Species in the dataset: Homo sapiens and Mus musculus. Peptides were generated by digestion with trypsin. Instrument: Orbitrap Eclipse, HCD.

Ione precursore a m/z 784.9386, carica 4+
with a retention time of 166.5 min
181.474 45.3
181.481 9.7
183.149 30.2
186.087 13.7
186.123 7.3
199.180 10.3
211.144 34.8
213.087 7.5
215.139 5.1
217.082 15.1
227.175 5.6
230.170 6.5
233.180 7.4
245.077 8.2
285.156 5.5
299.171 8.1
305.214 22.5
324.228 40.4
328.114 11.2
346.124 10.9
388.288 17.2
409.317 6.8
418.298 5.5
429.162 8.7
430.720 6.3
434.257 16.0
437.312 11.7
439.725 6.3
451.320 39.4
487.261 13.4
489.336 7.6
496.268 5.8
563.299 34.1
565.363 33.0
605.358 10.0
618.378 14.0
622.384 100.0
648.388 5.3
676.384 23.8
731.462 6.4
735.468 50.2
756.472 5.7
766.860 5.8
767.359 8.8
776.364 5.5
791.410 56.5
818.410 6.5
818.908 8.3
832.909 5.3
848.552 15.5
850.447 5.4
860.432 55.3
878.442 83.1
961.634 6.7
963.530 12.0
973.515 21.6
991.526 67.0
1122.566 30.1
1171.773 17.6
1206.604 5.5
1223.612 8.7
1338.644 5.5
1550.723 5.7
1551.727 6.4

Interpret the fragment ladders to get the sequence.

The precursor ion (m/z 784.9386, charge 4+) has a neutral mass of 3135.725 Da.

y ladder, starting at 19.018 for water plus a proton, read from the C-terminus:
y1 451.320: +432.302 = K(+304.21)
y2 565.363: +114.043 = N
y3 622.384: +57.021 = G
y4 735.468: +113.084 = L/I
y5 848.552: +113.084 = L/I
y6 961.634: +113.082 = L/I
y8 1171.773: +210.139 = a gap that fits L/I + P (order open)
Step from the final y ion to the whole peptide (MH+): 1964.96 = an unresolved gap

For the b series, read from the N-terminus and start from a proton (1.007):
b1 434.257: +433.250 = E with the terminal +304.21
b2 563.299: +129.042 = E
b3 676.384: +113.085 = L/I
b4 791.410: +115.026 = D
b5 878.442: +87.032 = S
b6 991.526: +113.084 = L/I
b7 1122.566: +131.040 = M
b8 1223.612: +101.046 = T
b9 1338.644: +115.032 = D

Between the cleavages of b 1338.644 and y 1171.773, by the precursor mass: 627.32 = an unresolved gap

The steps fix (+304.21)-EELDSLMTD(627.32 Da)(210.139 Da)LLLGNK(+304.21), where a mass stands for residues that they leave open. Mass does not tell L from I, so L stands for either.

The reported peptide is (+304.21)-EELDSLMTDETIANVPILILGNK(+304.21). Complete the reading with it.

- ETIANV: calculated 627.323, observed 627.32
- PI: calculated 210.137, observed 210.139
The whole peptide comes to 3135.723 Da, against 3135.725 measured.

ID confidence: high, 99%
Peak annotations: 451.320 = y1, 565.363 = y2, 622.384 = y3, 735.468 = y4, 848.552 = y5, 961.634 = y6, 1171.773 = y8, 434.257 = b1, 563.299 = b2, 676.384 = b3, 791.410 = b4, 878.442 = b5, 991.526 = b6, 1122.566 = b7, 1223.612 = b8, 1338.644 = b9, 605.358 = y3-17, 860.432 = b5-18, 973.515 = b6-18, 1550.723 = b11-18, 648.388 = a3, 850.447 = a5, 963.530 = a6, 183.149 = internal-PI-28, 186.087 = internal-AN, 199.180 = internal-IL-28, 211.144 = internal-PI, 215.139 = internal-TI, 217.082 = internal-TD, 227.175 = internal-IL, 245.077 = internal-DE, 285.156 = internal-ANV, 299.171 = internal-IAN, 324.228 = internal-PIL, 328.114 = internal-TDE-18, 346.124 = internal-TDE, 437.312 = internal-PILI, 305.214 = tag ion, 1551.727 = b11-18+i